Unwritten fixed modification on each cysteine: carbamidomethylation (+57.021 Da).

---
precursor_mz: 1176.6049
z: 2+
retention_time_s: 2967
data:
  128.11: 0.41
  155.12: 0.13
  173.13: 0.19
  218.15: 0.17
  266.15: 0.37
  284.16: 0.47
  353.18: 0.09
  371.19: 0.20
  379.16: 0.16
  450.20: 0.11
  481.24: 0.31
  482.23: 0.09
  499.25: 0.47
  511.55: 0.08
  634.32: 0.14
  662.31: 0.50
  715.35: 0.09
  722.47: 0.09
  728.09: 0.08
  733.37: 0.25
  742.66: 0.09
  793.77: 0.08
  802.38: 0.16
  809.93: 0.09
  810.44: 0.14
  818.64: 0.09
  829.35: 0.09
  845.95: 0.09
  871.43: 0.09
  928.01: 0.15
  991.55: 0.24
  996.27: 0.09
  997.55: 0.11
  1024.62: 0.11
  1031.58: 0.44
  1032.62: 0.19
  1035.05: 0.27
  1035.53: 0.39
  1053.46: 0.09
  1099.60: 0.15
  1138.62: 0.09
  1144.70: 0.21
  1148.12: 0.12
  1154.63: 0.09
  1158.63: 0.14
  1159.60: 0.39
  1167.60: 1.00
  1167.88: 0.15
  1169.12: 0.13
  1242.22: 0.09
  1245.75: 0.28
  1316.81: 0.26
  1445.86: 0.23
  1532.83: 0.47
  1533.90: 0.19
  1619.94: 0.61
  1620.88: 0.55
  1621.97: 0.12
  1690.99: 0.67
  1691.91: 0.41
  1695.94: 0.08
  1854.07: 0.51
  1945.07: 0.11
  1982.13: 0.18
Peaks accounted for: 218.15 (y2), 1031.58 (y9), 1532.83 (y14), 810.44 (y15(2+)), 845.95 (y16(2+)), 284.16 (b2), 371.19 (b3), 499.25 (b4), 662.31 (b5), 266.15 (b2-18), 353.18 (b3-18), 481.24 (b4-18), 482.23 (b4-17), 715.35 (b6-18), 802.38 (b7-18), 128.11 (a1), 1167.60 (p-18(2+)), 450.20 (int(SQYA))
Peptide matches:
- [+42.0106]-LQSQYASSEATISQLRSELAK (0.90)
Calculated mass: 2351.1969 Da
Bond coverage: 8 of 20
Protein: Early endosome antigen 1 (EEA1, Q15075)
Residues: 258-278
Neutral mass: 2351.195 Da
Order not fixed by the main ion series: L1-Q2, S8-I12, S13-L19, A20-K21

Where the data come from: Organism: Homo sapiens. The protease here was trypsin. The spectra were recorded with HCD fragmentation.